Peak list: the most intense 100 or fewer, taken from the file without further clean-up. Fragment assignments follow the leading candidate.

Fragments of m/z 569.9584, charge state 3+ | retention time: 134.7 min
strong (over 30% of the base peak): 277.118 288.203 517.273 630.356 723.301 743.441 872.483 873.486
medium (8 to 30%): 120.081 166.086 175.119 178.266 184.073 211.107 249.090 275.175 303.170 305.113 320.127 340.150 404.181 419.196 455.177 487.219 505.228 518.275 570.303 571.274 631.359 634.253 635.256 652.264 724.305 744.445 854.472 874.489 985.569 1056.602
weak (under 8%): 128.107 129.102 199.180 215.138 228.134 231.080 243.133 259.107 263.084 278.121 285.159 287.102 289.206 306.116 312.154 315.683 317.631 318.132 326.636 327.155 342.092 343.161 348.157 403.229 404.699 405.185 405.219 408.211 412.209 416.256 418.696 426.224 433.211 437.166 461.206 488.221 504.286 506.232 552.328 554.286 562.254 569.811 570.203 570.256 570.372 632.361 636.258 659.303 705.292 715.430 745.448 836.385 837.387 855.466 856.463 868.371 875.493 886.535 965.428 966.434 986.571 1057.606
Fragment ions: {"175.12": "y1 +R", "288.20": "y2 +I", "403.23": "y3 +D", "517.27": "y4 +N", "630.36": "y5 +I", "315.68": "y5++", "743.44": "y6 +I", "872.48": "y7 +E", "985.57": "y8 +I", "1056.60": "y9 +A", "305.11": "b2 +[Acetyl]-DF", "404.18": "b3 +V", "505.23": "b4 +T", "652.26": "b5 +M[Oxidation]", "723.30": "b6 +A", "836.39": "b7 +I", "965.43": "b8 +E", "854.47": "y7-H2O", "287.10": "b2-H2O", "487.22": "b4-H2O", "634.25": "b5-H2O", "659.30": "b6-CH4SO", "705.29": "b6-H2O", "277.12": "a2", "215.14": "IE-CO internal", "228.13": "IN internal", "231.08": "TM[Oxidation]-H2O internal", "243.13": "IE internal", "249.09": "TM[Oxidation] internal", "320.13": "TM[Oxidation]A internal", "343.16": "IND internal", "348.16": "VTM[Oxidation] internal", "419.20": "VTM[Oxidation]A internal", "433.21": "TM[Oxidation]AI internal", "461.21": "M[Oxidation]AIE internal", "120.08": "immonium F", "278.12": "a2 isotope", "289.21": "y2 isotope", "306.12": "b2 isotope", "405.19": "b3 isotope", "488.22": "b4-H2O isotope", "506.23": "b4 isotope", "518.28": "y4 isotope", "631.36": "y5 isotope", "632.36": "y5 2nd isotope", "635.26": "b5-H2O isotope", "636.26": "b5-H2O 2nd isotope", "724.31": "b6 isotope", "744.45": "y6 isotope", "745.45": "y6 2nd isotope", "837.39": "b7 isotope", "873.49": "y7 isotope", "874.49": "y7 2nd isotope", "875.49": "y7 3rd isotope", "966.43": "b8 isotope", "986.57": "y8 isotope", "1057.61": "y9 isotope"}
First choice: [Acetyl]-DFVTM[Oxidation]AIEIINDIR
Confidence in the match: probable
Calculated monoisotopic mass: 1706.8549 Da | Error: -0.9 ppm | Cleavages seen: 12 of 13 | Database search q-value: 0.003

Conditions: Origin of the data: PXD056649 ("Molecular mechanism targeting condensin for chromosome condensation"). Taxon: Saccharomyces cerevisiae. Sample details: material: recombinant Sgo1 (350-590) with Ycg1 (6-932, delta 499-555)-Brn1 (384-529); treatment: BS3 crosslinking; extract: gel band, trypsin digest. The proteins underwent trypsin digestion. The mass spectrometer used for acquisition was Orbitrap Fusion Lumos.